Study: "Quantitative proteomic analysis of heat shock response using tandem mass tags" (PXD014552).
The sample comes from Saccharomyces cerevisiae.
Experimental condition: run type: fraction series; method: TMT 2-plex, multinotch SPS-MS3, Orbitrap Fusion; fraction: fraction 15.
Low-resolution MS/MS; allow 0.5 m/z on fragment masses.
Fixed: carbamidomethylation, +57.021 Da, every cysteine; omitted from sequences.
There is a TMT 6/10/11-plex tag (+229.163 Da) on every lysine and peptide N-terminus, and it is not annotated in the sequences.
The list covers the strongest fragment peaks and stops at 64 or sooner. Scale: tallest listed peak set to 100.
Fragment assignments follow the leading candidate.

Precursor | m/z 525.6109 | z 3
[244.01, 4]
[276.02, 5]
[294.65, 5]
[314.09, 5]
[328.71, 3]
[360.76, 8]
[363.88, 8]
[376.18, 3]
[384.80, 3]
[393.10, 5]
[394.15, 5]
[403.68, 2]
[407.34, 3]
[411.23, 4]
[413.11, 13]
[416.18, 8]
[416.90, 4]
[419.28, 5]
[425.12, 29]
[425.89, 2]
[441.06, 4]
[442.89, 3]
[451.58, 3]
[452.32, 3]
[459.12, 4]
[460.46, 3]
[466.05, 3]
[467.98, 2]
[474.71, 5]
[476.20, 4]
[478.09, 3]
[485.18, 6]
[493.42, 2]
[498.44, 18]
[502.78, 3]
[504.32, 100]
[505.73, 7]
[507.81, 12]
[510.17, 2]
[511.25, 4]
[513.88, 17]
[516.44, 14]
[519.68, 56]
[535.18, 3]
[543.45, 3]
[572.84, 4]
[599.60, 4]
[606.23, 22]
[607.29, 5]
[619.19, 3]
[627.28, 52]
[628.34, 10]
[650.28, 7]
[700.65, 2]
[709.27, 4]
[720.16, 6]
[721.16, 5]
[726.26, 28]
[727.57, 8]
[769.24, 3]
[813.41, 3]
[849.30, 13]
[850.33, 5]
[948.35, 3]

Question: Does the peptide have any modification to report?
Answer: Yes. Modification(s): oxidation on M4.

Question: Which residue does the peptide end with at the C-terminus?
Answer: It is arginine (R).

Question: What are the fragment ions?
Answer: y2 +TR at 276.02; y3 +H at 413.11; y5 +TL at 627.28; y6 +V at 726.26; y8^2+ +NE at 485.18; b3 +AGT at 459.12; b4 +M[Oxidation] at 606.23; b5^2+ +N at 360.76; b6 +E at 849.30; b6^2+ at 425.12; b7 +V at 948.35; b10^2+ +TLH at 650.28; b6-18^2+ at 416.18; b8-18^2+ at 516.44; precursor-18^3+ at 519.68; b4 13C at 607.29; y5 13C at 628.34; b6 13C at 850.33

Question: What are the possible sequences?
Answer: AGTM[Oxidation]NEVTLHTR
Conf.: confident, 99%
Not ruled out: -